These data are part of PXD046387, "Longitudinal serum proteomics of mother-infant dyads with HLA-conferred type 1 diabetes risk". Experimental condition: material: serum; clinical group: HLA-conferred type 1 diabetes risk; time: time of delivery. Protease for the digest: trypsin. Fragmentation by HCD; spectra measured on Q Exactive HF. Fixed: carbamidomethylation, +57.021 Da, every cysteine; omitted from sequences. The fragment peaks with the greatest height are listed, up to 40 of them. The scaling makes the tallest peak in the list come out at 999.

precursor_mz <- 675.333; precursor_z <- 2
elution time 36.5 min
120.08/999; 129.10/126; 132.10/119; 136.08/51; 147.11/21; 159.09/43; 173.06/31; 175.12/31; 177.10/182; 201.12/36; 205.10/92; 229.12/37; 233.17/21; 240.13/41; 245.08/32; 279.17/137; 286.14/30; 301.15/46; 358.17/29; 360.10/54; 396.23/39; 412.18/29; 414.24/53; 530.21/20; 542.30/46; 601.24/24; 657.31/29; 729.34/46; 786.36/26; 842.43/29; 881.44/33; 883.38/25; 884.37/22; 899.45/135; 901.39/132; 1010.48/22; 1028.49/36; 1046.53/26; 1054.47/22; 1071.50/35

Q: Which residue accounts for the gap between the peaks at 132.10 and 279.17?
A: A residue mass of 147.07, that of phenylalanine (F), matches the observed gap of 147.07.

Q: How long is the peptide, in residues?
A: Residues: 11.

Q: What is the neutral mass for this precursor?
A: 1348.651 Da = 2 × (m/z − 1.00728).

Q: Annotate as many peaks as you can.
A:
- 132.10: y1 +L
- 279.17: y2 +F
- 173.06: b1 +[Carbamyl]-E
- 301.15: b2 +K
- 414.24: b3 +L
- 542.30: b4 +Q
- 657.31: b5 +D
- 901.39: b7 +ED
- 1071.50: b9 +LG
- 396.23: b3-H2O
- 883.38: b7-H2O
- 884.37: b7-NH3
- 1054.47: b9-NH3
- 177.10: int. GF-CO
- 201.12: int. DL-CO
- 205.10: int. GF
- 229.12: int. DL
- 245.08: int. DE
- 286.14: int. DLG
- 360.10: int. DED
- 120.08: Imm-F

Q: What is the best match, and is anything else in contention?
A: [Carbamyl]-EKLQDEDLGFL
Match probability: 0.90

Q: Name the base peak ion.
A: Ion: Imm-F. m/z: 120.08. Corresponds to the immonium ion of phenylalanine.